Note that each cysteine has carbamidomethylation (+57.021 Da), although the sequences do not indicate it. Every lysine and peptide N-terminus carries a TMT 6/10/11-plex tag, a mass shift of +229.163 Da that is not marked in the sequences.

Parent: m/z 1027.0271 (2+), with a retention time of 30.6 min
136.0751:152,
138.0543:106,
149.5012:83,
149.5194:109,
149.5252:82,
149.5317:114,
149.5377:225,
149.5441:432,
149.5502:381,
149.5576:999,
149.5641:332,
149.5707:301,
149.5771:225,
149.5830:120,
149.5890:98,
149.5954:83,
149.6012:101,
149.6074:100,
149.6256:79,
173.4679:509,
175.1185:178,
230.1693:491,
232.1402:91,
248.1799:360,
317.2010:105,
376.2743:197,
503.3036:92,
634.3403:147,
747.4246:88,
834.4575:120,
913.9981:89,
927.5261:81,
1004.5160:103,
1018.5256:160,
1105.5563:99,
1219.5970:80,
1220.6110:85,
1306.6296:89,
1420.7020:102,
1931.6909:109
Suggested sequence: SVSMLSNTTAIAEAWSR
Match probability: 99%
Formula: C85[13C]4H146N23[15N]O29S | Theoretical neutral mass: 2052.0513 Da | Precursor mass error: -5.7 ppm | Intensity explained: 25% | Bond coverage: 8 of 16 | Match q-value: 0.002 | Protein: Tubulin alpha chain (CTHT_0073290, G0SHT4) | Location: 380-396 | Taxon: Chaetomium thermophilum | Residues the ladder does not order: V2-S3, T9-S16
Annotation: 175.1185: y1, 230.1693: tag ion, 317.2010: b1, 503.3036: b3, 634.3403: b4, 747.4246: b5, 834.4575: b6, 1004.5160: y9, 1018.5256: prec-NH3²⁺, 1105.5563: y10, 1219.5970: y11, 1220.6110: y11+i, 1306.6296: y12

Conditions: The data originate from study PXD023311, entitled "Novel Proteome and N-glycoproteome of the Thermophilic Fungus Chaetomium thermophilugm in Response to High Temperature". The sample was obtained from Thermochaetoides thermophila. Experimental condition: strain: CGMCC 3.17990; material: mycelium; medium: CCM medium; time: 3 days growth; temperature: 30, 50 and 55 °C mixed in one TMT set; fraction: 1. The peptides come from proteins digested with trypsin. These are HCD spectra acquired on Q Exactive Plus.